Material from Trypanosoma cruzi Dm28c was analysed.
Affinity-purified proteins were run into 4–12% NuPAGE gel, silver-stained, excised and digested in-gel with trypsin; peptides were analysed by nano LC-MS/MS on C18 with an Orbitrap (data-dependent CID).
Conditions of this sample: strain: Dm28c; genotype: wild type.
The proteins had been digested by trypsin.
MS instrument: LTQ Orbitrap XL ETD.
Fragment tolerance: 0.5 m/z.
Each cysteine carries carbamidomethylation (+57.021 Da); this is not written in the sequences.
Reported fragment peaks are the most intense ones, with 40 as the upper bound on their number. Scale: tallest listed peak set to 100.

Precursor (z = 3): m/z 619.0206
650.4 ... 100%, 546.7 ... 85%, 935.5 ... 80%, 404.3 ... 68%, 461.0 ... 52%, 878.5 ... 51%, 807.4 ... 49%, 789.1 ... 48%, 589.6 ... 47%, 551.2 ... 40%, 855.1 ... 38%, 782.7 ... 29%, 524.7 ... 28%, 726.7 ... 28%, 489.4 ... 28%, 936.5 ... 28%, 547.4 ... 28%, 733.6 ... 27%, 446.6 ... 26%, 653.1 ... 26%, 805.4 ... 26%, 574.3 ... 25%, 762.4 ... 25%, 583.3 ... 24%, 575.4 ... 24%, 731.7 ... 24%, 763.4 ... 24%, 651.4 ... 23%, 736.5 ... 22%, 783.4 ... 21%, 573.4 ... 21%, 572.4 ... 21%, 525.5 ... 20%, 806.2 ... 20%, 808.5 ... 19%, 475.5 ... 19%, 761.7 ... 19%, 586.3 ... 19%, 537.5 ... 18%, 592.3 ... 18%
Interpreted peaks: y4 at 404.3 | b9^2 at 461.0 | b10^2 at 489.4 | b11^2 at 546.7 | y5 at 551.2 | y6 at 650.4 | y6 13C at 651.4 | b13^2 at 653.1 | b14^2 at 726.7 | y15^2 or b7 at 736.5 | b16^2 or y16-H2O^2 at 805.4 | b8 at 807.4 | b8 13C at 808.5 | b17^2 at 855.1 | y8 at 878.5 | y9 at 935.5 | y9 13C at 936.5
Ranking:
1. LNRLPAAALGDIVM[+15.9949]ASVK | 99%
Theoretical neutral mass: 1854.0397 Da
Precursor error: +0.1 ppm
Residues whose order the peaks leave open: L1-A8, A15-V17